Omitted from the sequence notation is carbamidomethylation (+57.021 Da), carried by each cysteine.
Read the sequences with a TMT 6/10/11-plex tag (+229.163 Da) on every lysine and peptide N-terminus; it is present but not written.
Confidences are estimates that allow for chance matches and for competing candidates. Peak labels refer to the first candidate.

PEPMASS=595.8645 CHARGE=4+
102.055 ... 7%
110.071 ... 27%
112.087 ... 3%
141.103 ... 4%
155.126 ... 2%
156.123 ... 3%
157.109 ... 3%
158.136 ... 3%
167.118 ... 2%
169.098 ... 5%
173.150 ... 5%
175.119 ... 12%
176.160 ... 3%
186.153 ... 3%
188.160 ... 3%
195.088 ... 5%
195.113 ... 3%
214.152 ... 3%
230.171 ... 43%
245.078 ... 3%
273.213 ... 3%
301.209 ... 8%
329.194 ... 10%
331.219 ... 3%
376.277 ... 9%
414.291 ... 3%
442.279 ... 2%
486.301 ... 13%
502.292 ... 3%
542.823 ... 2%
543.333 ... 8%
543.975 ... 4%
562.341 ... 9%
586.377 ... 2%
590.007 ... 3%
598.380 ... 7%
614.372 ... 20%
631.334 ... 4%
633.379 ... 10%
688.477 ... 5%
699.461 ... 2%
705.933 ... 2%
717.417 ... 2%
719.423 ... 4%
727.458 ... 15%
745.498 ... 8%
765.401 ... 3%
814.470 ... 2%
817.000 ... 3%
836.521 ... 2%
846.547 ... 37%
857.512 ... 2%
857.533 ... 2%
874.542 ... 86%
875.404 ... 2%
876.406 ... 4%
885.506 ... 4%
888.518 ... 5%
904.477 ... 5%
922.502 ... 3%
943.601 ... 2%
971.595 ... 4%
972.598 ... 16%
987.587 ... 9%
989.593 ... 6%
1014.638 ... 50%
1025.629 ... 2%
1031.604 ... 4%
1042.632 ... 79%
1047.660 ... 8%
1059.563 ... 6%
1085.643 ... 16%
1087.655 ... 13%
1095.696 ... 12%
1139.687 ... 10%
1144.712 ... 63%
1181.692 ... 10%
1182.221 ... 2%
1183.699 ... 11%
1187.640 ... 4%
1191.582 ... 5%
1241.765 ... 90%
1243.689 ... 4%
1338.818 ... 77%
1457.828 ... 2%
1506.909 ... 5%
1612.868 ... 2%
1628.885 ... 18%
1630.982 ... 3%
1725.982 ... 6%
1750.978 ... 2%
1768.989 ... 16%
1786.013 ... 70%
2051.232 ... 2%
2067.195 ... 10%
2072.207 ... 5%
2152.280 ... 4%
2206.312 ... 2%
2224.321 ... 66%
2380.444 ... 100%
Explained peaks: y1 +K at 376.277; y3 +GE at 562.341; y4 +A at 633.379; y6 +GK at 1047.660; y7 +P at 1144.712; y8 +P at 1241.765; y9 +P at 1338.818; y11 +PA at 1506.909; y14^2 +KGE at 1025.629; b1 +T at 331.219; b2 +K at 688.477; b3 +G at 745.498; b4 +E at 874.542; b5 +P at 971.595; b5^2 at 486.301; b6 +A at 1042.632; b7 +P at 1139.687; b4-17 at 857.512; a4 at 846.547; a5 at 943.601; a6 at 1014.638; parent at 2380.444; Imm-E at 102.055; whole tag at 230.171
Putative peptide: TKGEPAPPPGKAGEK (99%)
Modified residues: only the fixed ones
Error: -0.3 ppm
Explained intensity: 56%
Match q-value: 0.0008
Protein's organism: Homo sapiens
Precursor neutral mass: 2379.429 Da
Residues the ladder does not order: G10-K11, G13-E14

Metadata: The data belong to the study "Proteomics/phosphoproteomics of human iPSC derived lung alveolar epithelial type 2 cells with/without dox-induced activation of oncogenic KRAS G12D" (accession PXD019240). The sample comes from Homo sapiens. Experimental condition: strain: iPSC line with NKX2-1 GFP and SFTPC tdTomato reporters; material: iPSC-derived alveolar epithelial type 2 cells; genotype: doxycycline-inducible KRAS G12D in AAVS1; extract: whole proteome; tmt mix: doxycycline vs vehicle. Digestion enzyme: trypsin. What were the spectra measured on? Q Exactive HF-X. Charge deconvolution was applied to those fragments whose charge was readable.